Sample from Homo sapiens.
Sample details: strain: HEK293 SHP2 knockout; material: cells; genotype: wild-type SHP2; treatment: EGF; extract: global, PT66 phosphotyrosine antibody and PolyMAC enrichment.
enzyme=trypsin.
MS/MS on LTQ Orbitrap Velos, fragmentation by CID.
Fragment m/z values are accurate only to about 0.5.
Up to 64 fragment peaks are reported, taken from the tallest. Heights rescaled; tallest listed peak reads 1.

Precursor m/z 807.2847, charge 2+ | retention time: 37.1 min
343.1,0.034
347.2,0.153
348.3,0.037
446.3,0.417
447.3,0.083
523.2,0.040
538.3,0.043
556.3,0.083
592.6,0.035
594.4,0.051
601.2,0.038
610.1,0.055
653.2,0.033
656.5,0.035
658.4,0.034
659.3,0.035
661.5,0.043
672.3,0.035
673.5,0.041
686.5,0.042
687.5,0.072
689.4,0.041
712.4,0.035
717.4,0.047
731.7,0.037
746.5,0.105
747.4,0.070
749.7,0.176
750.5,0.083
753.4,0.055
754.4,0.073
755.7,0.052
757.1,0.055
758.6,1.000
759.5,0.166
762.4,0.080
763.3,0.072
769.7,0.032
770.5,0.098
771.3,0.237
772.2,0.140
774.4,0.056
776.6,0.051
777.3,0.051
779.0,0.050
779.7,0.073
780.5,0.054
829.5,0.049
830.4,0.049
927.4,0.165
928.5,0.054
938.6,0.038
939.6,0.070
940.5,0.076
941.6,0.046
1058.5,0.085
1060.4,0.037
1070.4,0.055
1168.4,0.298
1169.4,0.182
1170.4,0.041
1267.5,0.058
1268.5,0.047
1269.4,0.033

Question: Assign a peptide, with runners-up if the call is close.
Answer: {"[-17.0265]-QADEEMT[+79.9663]GY[+79.9663]VATR": "99%"}

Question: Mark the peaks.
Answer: y3 347.2, y4 446.3, y4 13C 447.3, b5-H2O 538.3, b5 556.3, y5-NH3 672.3, b6 687.5, y5 689.4, y6 746.5, precursor-H3PO4++ 758.6, b7-H3PO4 770.5, y7-H3PO4 829.5, y7 927.4, y7 13C 928.5, y8 1058.5, b9-H3PO4 1070.4, b9 1168.4, b9 13C 1169.4, b10 1267.5, b10 13C 1268.5

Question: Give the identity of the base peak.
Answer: The peak at m/z 758.6 comes from precursor-H3PO4++, that is, the whole peptide after loss of phosphoric acid.

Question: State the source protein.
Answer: Mitogen-activated protein kinase 11 (MAPK11, Q15759), residues 174 to 186.

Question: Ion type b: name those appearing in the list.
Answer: b5, b6, b9 and b10.

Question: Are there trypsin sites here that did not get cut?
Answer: No.